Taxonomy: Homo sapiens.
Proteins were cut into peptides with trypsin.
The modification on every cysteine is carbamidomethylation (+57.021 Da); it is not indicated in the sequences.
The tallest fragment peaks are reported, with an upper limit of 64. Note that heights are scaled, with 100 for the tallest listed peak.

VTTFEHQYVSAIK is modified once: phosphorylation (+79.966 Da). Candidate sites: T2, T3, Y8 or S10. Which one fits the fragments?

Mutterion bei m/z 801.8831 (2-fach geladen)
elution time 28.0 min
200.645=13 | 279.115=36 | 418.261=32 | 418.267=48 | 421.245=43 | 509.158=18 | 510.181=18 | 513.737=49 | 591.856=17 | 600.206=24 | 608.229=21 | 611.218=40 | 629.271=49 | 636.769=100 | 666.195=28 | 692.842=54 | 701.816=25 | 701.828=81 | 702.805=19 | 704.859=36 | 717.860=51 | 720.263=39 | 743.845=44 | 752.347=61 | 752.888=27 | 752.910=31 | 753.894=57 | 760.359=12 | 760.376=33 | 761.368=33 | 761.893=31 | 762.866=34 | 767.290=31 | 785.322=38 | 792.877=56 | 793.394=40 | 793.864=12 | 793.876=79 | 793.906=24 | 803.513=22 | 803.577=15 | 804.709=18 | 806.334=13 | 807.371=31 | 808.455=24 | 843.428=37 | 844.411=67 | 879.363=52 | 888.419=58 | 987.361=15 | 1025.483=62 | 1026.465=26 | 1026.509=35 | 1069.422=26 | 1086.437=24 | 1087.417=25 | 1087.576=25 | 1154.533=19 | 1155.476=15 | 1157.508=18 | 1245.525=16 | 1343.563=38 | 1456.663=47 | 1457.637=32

y4 at 418.267 and b8 at 1086.437 will fit Y8 but will not fit S10. Ion(s) y7 at 888.419, y8 at 1025.483 and y9 at 1154.533: match for Y8, no match for T3. y11 2+ at 701.828, y7 at 888.419 and y8 at 1025.483: consistent with Y8, not with T2. The site of modification is Y8; the peptide is VTTFEHQY[+79.9663]VSAIK.

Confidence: 99%
Explained peaks: 418.267 (y4) | 509.158 (HQY[+79.9663] internal) | 636.769 (b10 2+) | 701.828 (y11 2+) | 743.845 (y12-NH3 2+) | 752.347 (y12 2+) | 752.888 (prec-H3PO4 2+) | 760.359 (y6) | 792.877 (prec-H2O 2+) | 888.419 (y7) | 1025.483 (y8) | 1069.422 (b8-NH3) | 1086.437 (b8) | 1154.533 (y9) | 1343.563 (b11) | 1456.663 (b12)